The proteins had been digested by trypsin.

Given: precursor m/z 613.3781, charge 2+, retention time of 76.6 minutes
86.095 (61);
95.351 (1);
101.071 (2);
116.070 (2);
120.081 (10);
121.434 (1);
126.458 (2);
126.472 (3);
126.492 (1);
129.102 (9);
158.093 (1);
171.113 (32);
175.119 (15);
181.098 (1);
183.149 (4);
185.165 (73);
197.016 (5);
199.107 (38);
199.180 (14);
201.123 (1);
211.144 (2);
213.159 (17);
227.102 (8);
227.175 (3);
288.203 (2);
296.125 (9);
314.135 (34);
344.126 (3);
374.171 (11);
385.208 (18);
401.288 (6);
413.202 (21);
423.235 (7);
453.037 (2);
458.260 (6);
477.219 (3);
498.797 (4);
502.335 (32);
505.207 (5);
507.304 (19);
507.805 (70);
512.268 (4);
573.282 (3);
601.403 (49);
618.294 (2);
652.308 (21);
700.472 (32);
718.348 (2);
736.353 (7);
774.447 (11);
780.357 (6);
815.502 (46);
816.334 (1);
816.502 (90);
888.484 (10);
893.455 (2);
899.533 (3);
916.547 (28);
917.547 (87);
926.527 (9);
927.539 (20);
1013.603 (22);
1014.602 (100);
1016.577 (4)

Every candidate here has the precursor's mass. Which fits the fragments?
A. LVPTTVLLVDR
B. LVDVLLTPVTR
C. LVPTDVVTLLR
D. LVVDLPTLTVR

The peptide is LVPTDVVTLLR (C).

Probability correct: 99%
Ions assigned: a2 185.165 | imm(L/I) 86.095 | y5 601.403 | y7 815.502 | internal PTD 314.135 | y6 700.472 | y4 502.335 | y8 916.547 | y9 1013.603 | internal VPTD 413.202 | y9 2+ 507.304 | b2 213.159 | y1 175.119 | internal PTD-H2O 296.125 | y3 401.288 | internal PTDVV 512.268 | y2 288.203 | y1-NH3 158.093